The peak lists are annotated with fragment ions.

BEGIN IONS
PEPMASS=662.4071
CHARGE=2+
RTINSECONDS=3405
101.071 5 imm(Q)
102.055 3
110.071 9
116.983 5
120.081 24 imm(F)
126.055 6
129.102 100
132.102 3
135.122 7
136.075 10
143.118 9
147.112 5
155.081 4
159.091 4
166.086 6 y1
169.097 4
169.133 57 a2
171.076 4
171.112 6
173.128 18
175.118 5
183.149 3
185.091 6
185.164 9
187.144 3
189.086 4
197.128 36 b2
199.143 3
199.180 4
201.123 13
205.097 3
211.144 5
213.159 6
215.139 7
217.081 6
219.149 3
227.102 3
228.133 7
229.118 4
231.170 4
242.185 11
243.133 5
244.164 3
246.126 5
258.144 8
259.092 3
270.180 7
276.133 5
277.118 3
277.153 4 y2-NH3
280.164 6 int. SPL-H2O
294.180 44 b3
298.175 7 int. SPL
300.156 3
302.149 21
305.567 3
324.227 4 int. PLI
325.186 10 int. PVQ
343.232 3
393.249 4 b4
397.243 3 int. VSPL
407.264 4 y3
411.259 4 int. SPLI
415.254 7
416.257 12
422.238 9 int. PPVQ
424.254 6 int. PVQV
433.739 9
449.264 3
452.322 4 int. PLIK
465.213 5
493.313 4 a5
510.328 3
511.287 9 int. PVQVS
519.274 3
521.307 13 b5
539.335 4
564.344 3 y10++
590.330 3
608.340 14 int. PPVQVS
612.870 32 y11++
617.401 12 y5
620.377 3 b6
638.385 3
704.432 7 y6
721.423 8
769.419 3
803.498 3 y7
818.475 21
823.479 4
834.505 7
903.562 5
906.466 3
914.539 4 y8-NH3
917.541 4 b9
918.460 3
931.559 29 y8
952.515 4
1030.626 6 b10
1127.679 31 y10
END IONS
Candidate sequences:
1. VPPVQVSPLIKF	99%
Chemical formula: C65H106N14O15 | Calculated monoisotopic mass: 1322.7962 Da | Precursor mass error: +2.6 ppm | Bonds covered: 10 of 11 | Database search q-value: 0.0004 | Protein match: ATP synthase F(0) complex subunit e, mitochondrial (Atp5me, Q06185) | Position in protein: 2-13 | Taxon: Mus musculus | Neutral mass: 1322.800 Da | Specificity: one end was not made by the enzyme | Order not fixed by the main ion series: P8-L9

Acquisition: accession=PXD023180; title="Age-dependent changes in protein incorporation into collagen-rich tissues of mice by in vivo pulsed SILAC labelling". The sample analysed here came from Mus musculus. Conditions of this sample: treatment: pulsed SILAC heavy lysine diet. Enzyme used for proteolysis: trypsin. Fragmentation | HCD.